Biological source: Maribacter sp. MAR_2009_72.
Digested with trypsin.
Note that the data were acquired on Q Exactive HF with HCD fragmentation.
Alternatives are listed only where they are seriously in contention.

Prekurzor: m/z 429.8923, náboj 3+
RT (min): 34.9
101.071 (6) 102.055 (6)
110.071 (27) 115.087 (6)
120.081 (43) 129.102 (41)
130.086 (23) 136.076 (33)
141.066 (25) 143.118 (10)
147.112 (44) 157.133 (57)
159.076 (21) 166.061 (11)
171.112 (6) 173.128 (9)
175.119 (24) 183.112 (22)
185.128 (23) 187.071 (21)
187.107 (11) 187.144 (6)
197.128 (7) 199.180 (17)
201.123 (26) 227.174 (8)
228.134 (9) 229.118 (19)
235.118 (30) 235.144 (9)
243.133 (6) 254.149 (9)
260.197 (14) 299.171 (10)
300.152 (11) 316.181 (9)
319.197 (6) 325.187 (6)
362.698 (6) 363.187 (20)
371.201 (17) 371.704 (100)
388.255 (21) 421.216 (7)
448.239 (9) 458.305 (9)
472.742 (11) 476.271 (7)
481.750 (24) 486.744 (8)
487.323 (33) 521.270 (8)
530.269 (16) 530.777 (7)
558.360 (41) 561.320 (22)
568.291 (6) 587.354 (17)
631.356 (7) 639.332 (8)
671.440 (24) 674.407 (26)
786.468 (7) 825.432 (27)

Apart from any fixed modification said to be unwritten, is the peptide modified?
Modifications to report: none.

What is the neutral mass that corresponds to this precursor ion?
It comes to 1286.655 Da, via (m/z − 1.00728) × 3.

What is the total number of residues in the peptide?
Length: 11 residues.

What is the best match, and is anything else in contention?
LDPHSVYISEK
Chance of being right: 99%
Competing matches: n/a

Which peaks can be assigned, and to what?
147.112,y1
363.187,y3
476.271,y4
639.332,y5
825.432,y7
481.750,y8++
229.118,b2
129.102,y1-H2O
130.086,y1-NH3
472.742,y8-H2O++
521.270,y9-H2O++
201.123,a2
421.216,internal-PHSV
102.055,immonium E
110.071,immonium H
136.076,immonium Y

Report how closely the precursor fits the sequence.
Expected m/z 429.8908; deviation +3.4 ppm.